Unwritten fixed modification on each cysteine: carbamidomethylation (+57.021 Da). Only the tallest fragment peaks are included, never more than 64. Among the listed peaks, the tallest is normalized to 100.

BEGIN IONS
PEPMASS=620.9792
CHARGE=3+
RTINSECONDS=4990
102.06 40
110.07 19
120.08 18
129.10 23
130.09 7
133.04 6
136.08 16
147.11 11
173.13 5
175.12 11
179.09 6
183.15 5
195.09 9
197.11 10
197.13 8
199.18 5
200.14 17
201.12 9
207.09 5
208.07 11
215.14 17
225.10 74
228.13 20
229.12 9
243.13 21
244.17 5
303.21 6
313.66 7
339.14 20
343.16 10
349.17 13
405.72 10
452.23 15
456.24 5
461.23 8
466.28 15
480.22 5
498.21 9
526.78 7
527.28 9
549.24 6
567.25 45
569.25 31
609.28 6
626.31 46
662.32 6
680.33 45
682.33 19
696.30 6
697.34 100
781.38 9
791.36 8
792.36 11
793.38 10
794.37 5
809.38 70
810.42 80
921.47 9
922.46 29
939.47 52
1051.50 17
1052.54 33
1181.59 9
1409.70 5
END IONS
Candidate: SHNLDLELEIACYRK
ID confidence: 99%
Not ruled out: -
Precursor error: -2.3 ppm
Source protein: Uncharacterized protein (DPMN_148574, A0A9D4FC52)
Protein positions: 129-143
Fragment assignments: 147.11 y1, 303.21 y2, 466.28 y3, 626.31 y4, 313.66 y4++, 697.34 y5, 349.17 y5++, 405.72 y6++, 939.47 y7, 526.78 y8++, 1181.59 y9, 1409.70 y11, 225.10 b2, 339.14 b3, 452.23 b4, 567.25 b5, 680.33 b6, 809.38 b7, 922.46 b8, 1051.50 b9, 129.10 y1-H2O, 130.09 y1-NH3, 609.28 y4-NH3, 461.23 y7-H2O++, 207.09 b2-H2O, 549.24 b5-H2O, 662.32 b6-H2O, 791.36 b7-H2O, 197.11 a2, 781.38 a7, 200.14 NL-CO internal, 201.12 LD-CO internal, 215.14 LE-CO internal, 228.13 NL internal, 229.12 LD internal, 243.13 LE internal, 343.16 NLD internal, 456.24 NLDL internal, 480.22 HNLD internal, 102.06 Imm-E, 110.07 Imm-H, 133.04 Imm-C(cam), 136.08 Imm-Y, 527.28 y8++ iso1

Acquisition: Organism: Dreissena rostriformis bugensis. Quagga mussels (Dreissena bugensis) were exposed for nine days to microplastic particles of polyamide, polyethylene terephthalate, polystyrene or polylactic acid, or to ground mussel shell as a natural particle control. Behaviour, antioxidant enzyme activity and the digestive gland proteome were compared between exposure groups. Recorded for this sample: material: digestive gland. Protease used: trypsin. The data come from Q Exactive HF-X.